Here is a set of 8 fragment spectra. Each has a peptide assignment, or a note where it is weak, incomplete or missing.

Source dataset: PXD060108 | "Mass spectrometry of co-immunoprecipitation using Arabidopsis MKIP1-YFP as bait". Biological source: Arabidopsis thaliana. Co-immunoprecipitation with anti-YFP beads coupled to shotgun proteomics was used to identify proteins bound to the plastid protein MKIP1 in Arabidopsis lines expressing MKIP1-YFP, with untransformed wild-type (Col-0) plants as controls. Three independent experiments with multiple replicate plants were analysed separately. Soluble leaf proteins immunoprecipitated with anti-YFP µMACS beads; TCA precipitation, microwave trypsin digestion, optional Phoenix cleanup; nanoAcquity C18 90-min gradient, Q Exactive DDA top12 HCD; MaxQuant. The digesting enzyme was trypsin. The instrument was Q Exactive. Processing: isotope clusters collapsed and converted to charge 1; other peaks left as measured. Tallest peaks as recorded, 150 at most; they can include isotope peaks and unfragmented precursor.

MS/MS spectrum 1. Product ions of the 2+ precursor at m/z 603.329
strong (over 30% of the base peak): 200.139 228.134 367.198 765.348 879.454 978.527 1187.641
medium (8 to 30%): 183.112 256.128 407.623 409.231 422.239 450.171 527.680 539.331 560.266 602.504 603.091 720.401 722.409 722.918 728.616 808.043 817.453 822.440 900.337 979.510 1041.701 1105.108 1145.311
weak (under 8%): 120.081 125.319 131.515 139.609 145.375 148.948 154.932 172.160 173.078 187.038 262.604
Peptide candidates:
  QVVGAITDAFGK	probable
Peak assignments:
m/z 120.081: immonium F
m/z 200.139: a2
m/z 228.134: b2
m/z 367.198: b4-NH3
m/z 422.239: y4
m/z 822.440: y8
m/z 879.454: y9
m/z 978.527: y10

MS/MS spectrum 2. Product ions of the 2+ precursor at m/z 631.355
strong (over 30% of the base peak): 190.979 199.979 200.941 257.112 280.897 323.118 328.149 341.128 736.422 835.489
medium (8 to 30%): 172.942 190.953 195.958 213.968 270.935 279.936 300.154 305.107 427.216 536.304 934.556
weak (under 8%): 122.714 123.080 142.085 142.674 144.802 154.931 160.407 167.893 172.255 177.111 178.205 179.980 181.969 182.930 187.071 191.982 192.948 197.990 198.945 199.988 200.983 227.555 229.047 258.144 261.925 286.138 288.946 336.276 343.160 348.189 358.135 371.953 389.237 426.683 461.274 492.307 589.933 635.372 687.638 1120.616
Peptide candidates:
  (ac)-VDAVVTVFLEK	secure
Peak assignments:
m/z 142.085: b1
m/z 257.112: b2
m/z 258.144: y2-H2O
m/z 286.138: internal-DAV
m/z 300.154: a3
m/z 328.149: b3
m/z 348.189: internal-TVF
m/z 389.237: y3
m/z 427.216: b4
m/z 461.274: internal-TVFL
m/z 536.304: y4
m/z 635.372: y5
m/z 736.422: y6
m/z 835.489: y7
m/z 934.556: y8
m/z 1120.616: y10

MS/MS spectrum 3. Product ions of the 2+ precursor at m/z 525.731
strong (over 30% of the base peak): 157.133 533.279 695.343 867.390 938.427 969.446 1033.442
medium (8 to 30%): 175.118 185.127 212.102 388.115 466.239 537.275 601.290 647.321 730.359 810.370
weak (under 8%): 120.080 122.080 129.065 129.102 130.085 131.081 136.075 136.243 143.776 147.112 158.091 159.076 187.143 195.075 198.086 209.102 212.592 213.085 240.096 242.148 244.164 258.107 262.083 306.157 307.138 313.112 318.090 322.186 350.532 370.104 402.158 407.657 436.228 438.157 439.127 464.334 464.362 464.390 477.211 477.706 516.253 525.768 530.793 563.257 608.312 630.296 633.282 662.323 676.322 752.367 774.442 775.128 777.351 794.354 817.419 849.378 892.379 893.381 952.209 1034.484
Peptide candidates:
  ASDDVQEMR	probable
Peak assignments:
m/z 131.081: a2
m/z 158.091: y1-NH3
m/z 159.076: b2
m/z 175.118: y1
m/z 306.157: y2
m/z 563.257: y4
m/z 662.323: y5
m/z 777.351: y6
m/z 892.379: y7
m/z 893.381: y7+i

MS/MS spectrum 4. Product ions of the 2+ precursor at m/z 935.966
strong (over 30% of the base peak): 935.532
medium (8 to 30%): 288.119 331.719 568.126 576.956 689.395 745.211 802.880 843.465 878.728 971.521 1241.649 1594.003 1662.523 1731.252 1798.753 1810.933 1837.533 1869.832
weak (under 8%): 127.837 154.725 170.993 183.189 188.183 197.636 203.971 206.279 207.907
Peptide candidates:
  SAEEQNLQQQQLDALR	uncertain
Peak assignments:
m/z 288.119: b3
m/z 843.465: y7
m/z 971.521: y8

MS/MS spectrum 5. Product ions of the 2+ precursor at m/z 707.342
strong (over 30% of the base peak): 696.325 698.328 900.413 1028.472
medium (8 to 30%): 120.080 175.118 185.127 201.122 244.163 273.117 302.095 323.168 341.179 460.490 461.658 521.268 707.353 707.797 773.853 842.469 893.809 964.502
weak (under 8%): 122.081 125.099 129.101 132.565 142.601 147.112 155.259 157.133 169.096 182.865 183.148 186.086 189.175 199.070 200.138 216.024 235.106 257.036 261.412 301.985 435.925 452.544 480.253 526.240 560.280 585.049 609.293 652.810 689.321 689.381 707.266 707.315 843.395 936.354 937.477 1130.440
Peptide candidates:
  QGSIQGFSEASFR	secure
Peak assignments:
m/z 120.080: immonium F
m/z 175.118: y1
m/z 186.086: b2
m/z 201.122: internal-SI
m/z 235.106: internal-FS
m/z 273.117: b3
m/z 480.253: y4
m/z 609.293: y5
m/z 696.325: y6
m/z 698.328: precursor-H2O^2
m/z 843.395: y7
m/z 900.413: y8
m/z 1028.472: y9

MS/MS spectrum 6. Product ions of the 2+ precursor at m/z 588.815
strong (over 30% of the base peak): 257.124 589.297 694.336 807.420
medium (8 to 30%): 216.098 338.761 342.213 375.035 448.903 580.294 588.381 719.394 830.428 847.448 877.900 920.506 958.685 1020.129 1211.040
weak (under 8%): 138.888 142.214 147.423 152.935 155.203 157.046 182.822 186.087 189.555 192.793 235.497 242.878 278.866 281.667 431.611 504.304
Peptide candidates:
  AANILNASTSSK	probable
Peak assignments:
m/z 186.087: internal-AN
m/z 257.124: b3
m/z 580.294: y6
m/z 694.336: y7
m/z 807.420: y8
m/z 920.506: y9

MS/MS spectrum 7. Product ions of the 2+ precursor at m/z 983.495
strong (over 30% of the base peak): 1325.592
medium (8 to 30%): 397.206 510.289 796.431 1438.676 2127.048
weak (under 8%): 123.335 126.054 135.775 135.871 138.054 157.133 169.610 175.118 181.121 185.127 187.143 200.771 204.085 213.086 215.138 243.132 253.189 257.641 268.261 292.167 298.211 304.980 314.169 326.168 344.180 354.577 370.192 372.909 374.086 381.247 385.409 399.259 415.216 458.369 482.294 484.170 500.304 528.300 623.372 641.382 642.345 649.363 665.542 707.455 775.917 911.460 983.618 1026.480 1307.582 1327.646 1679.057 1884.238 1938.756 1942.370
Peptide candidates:
  ALETILPSDDDFPYTIR	secure
Peak assignments:
m/z 157.133: a2
m/z 175.118: y1
m/z 185.127: b2
m/z 187.143: internal-TI-CO
m/z 215.138: internal-TI
m/z 243.132: internal-LE
m/z 314.169: b3
m/z 326.168: internal-LET-H2O
m/z 344.180: internal-LET
m/z 397.206: b4-H2O
m/z 415.216: b4
m/z 500.304: a5
m/z 510.289: b5-H2O
m/z 528.300: b5
m/z 623.372: b6-H2O
m/z 641.382: b6
m/z 649.363: y5
m/z 796.431: y6
m/z 911.460: y7
m/z 1026.480: y8
m/z 1307.582: y11-H2O
m/z 1325.592: y11
m/z 1438.676: y12

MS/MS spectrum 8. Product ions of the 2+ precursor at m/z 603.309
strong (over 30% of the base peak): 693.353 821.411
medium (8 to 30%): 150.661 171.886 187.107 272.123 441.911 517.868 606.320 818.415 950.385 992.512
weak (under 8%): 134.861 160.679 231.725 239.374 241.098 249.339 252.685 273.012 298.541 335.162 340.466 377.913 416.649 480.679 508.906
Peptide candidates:
  DVGLQSSTAATR	probable
Peak assignments:
m/z 187.107: a2
m/z 272.123: b3
m/z 606.320: y6
m/z 693.353: y7
m/z 821.411: y8